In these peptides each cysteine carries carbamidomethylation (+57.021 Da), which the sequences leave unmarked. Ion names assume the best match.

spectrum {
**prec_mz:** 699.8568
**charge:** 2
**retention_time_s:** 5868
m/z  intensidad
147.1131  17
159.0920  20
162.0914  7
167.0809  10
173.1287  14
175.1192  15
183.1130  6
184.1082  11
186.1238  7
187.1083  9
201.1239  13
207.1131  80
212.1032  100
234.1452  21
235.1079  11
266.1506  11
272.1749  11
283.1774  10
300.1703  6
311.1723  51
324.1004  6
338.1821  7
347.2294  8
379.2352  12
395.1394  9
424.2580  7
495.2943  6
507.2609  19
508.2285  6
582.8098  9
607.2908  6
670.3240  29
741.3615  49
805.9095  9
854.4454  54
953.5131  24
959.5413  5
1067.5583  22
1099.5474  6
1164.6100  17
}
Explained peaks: 147.1131 = y1 +K | 234.1452 = y2 +S | 347.2294 = y3 +I | 507.2609 = y4 +C | 670.3240 = y5 +Y | 741.3615 = y6 +A | 854.4454 = y7 +L | 953.5131 = y8 +V | 1067.5583 = y9 +N | 1164.6100 = y10 +P | 582.8098 = y10++ | 235.1079 = b2 +SF | 207.1131 = a2 | 173.1287 = int(IS-CO) | 183.1130 = int(IS-H2O) | 184.1082 = int(PN-CO) | 201.1239 = int(IS) | 212.1032 = int(PN) | 311.1723 = int(PNV) | 324.1004 = int(YC) | 395.1394 = int(AYC) | 424.2580 = int(PNVL) | 495.2943 = int(PNVLA)
Candidate sequences:
1) SFPNVLAYCISK, probability 0.99
Modifications: only the fixed ones; Formula: C64H99N15O18S; Monoisotopic mass: 1397.7013 Da; Error: -1.6 ppm; Bonds covered: 10 of 11; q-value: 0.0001; Organism: Bombyx mori; Precursor neutral mass: 1397.699 Da; Order taken from the database: S1-F2

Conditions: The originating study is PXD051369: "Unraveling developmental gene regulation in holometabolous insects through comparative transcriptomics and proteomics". The sample comes from Bombyx mori. Sample conditions: material: whole animal; time: egg, freshly laid (white); stage: egg. Digestion: trypsin. Data were collected with HCD fragmentation on Orbitrap Exploris 480.